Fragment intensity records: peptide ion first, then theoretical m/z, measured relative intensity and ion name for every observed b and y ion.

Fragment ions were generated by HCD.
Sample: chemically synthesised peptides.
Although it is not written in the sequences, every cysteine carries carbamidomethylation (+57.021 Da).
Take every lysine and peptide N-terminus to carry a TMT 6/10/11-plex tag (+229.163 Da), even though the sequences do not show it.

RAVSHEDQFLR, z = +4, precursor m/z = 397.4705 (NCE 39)
175.119	789	y1
193.639	120	b1++
218.139	20	y3++
229.158	110	b2++
260.827	160	b5+++
278.692	60	b3++
288.203	629	y2
303.842	120	b6+++
322.208	500	b4++
342.184	440	b7+++
384.870	30	b8+++
386.271	50	b1
390.738	999	b5++
435.271	529	y3
455.259	200	b6++
457.308	30	b2
512.772	500	b7++
556.377	60	b3
563.330	350	y4
576.802	70	b8++
643.409	210	b4
678.357	190	y5
780.468	20	b5
807.400	50	y6

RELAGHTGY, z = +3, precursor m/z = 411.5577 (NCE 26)
182.081	380	y1
193.639	30	b1++
239.103	270	y2
258.161	80	b2++
340.150	100	y3
350.221	20	b4++
378.732	280	b5++
447.261	999	b6++
497.785	100	b7++
526.296	220	b8++
605.268	30	y6
699.435	30	b4
756.457	190	b5

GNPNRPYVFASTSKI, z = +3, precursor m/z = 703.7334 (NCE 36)
287.192	125	b1
384.719	999	b5++
401.235	749	b2
489.360	250	y2
514.777	125	b7++
564.312	250	b8++
576.392	375	y3
612.330	125	b4
637.846	375	b9++
673.364	375	b10++
677.440	375	y4
716.880	250	b11++
764.472	624	y5
768.431	125	b5
810.920	125	b13++
835.509	500	y6
854.983	375	y13++
912.004	250	y14++
982.577	375	y7
1341.762	250	y10

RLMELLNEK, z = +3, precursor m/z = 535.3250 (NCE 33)
193.639	20	b1++
310.184	20	y3++
366.726	70	y4++
376.276	480	y1
380.223	939	b4++
386.271	30	b1
423.268	20	y5++
436.765	629	b5++
493.307	619	b6++
505.318	440	y2
550.328	370	b7++
614.850	240	b8++
619.361	999	y3
732.445	300	y4
759.438	180	b4
845.529	170	y5
872.523	250	b5
985.607	110	b6
1099.650	60	b7

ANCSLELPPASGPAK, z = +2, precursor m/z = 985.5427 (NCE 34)
301.207	130	b1
376.276	240	y1
415.250	100	b2
428.758	10	y7++
447.313	10	y2
477.285	100	y8++
544.366	180	y3
575.281	90	b3
601.387	220	y4
662.313	150	b4
688.419	180	y5
759.456	70	y6
775.397	160	b5
778.421	10	y13++
856.509	200	y7
904.440	769	b6
953.562	999	y8
1017.524	549	b7
1066.646	80	y9
1114.576	30	b8
1195.688	30	y10
1282.666	10	b10
1308.772	10	y11

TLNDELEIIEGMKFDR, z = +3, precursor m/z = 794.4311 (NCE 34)
175.119	999	y1
331.218	190	b1
444.302	100	b2
491.771	829	y6++
556.292	90	y7++
612.834	140	y8++
669.376	490	y9++
673.372	400	b4
733.897	90	y10++
790.439	280	y11++
802.414	559	b5
854.961	519	y12++
915.498	160	b6
969.496	150	y14++
973.039	80	b13++
982.534	190	y6
1026.038	220	y15++
1044.541	549	b7
1046.574	110	b14++
1104.087	749	b15++
1111.577	250	y7
1157.625	170	b8
1224.661	130	y8

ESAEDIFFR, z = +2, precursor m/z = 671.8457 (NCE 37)
175.119	440	y1
322.187	40	y2
359.213	130	b1
446.245	60	b2
469.256	50	y3
517.282	80	b3
582.340	549	y4
646.325	100	b4
697.367	110	y5
761.352	999	b5
826.409	20	y6
874.436	300	b6
897.446	50	y7
984.479	180	y8
1021.504	170	b7
1168.572	100	b8

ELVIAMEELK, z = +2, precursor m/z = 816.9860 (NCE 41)
359.213	829	b1
376.276	519	y1
472.297	999	b2
489.360	370	y2
571.365	959	b3
618.402	90	y3
684.449	450	b4
747.445	200	y4
755.486	490	b5
878.485	240	y5
886.527	80	b6
949.523	290	y6
1015.570	120	b7
1062.607	220	y7
1144.612	190	b8
1161.675	90	y8